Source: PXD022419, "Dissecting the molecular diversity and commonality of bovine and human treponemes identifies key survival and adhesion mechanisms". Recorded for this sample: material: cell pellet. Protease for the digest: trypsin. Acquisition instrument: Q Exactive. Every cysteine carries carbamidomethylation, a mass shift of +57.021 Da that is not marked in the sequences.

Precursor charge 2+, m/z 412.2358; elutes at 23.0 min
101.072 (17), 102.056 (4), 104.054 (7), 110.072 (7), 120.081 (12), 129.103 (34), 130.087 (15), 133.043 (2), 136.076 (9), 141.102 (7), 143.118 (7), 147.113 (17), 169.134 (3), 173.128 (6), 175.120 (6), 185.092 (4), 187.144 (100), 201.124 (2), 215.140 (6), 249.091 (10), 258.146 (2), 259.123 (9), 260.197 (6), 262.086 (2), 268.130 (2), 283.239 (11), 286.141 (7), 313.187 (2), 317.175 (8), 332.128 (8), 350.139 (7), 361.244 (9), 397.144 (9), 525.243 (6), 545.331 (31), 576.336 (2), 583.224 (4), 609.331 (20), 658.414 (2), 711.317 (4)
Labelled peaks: 147.113 = y1 +K, 260.197 = y2 +L, 361.244 = y3 +T, 609.331 = y5 +TM[Oxidation], 215.140 = b2 +TI, 129.103 = y1-18, 130.087 = y1-17, 545.331 = y5-64, 658.414 = y6-64, 187.144 = a2, 249.091 = internal TM[Oxidation], 332.128 = internal TM[Oxidation]T-18, 350.139 = internal TM[Oxidation]T, 104.054 = imm. M
Proposed peptide: TITM[Oxidation]TLK
Match confidence: 99%
Next best: nothing close
Modifications: oxidation on M4; Monoisotopic mass: 822.4521 Da; Explained intensity: 64%; Measured neutral mass: 822.457 Da; Order taken from the database: T1-I2, T3-M4